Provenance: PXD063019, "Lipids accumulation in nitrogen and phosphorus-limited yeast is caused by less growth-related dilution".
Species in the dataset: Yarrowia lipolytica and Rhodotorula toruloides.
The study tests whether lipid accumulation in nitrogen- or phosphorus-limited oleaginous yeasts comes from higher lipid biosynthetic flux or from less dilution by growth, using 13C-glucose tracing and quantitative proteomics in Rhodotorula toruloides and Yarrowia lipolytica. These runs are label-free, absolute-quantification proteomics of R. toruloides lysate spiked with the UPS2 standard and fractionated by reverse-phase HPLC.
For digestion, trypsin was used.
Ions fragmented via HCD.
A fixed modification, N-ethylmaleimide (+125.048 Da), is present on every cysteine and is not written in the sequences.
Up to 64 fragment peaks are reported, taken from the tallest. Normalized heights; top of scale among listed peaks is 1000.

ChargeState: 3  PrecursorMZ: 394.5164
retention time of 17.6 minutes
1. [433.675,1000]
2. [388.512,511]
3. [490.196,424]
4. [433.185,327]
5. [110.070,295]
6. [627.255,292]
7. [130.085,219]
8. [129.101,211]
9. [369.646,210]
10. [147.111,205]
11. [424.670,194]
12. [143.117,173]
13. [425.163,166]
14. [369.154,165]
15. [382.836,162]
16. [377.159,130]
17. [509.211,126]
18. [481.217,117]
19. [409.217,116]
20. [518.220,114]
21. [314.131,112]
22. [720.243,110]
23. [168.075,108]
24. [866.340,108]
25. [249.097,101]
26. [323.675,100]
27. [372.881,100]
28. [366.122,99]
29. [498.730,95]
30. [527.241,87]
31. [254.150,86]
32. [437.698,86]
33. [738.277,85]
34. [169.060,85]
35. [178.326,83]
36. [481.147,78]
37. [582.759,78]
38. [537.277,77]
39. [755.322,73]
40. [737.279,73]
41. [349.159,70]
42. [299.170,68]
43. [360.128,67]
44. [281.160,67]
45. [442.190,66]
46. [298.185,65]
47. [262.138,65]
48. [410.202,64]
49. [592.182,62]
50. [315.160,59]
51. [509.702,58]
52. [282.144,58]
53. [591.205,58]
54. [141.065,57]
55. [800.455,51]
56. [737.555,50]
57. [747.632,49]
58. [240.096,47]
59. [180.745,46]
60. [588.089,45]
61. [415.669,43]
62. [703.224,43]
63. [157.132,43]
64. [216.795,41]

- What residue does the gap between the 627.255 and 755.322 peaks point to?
  For a gap of 128.067, the match is glutamine (Q), with residue mass 128.059.

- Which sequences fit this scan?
  1. QGLQQHCDK, probability 99%

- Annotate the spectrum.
  110.070 immonium H
129.101 y1-18
130.085 y1-17
147.111 y1
168.075 b2-18
169.060 b2-17
262.138 y2
281.160 b3-18
282.144 b3-17
299.170 b3
314.131 y4^2+
366.122 internal-HC
369.154 y5-18^2+
369.646 y5-17^2+
388.512 parent-18^3+
409.217 b4-18
410.202 b4-17
433.185 y6-18^2+
433.675 y6-17^2+
442.190 y6^2+
481.147 internal-HCD
490.196 y3
498.730 y7^2+
509.211 b8-18^2+
509.702 b8-17^2+
518.220 b8^2+
527.241 y8^2+
537.277 b5-18
627.255 y4
738.277 y5-17
755.322 y5
866.340 y6-17

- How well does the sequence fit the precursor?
  m/z calculated: 394.5171. Resulting error: -1.8 ppm.

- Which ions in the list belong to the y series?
  y1, y2, y3, y4, y5, y6, y7 and y8.

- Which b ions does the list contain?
  b3 and b8.

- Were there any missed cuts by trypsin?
  No missed cleavages.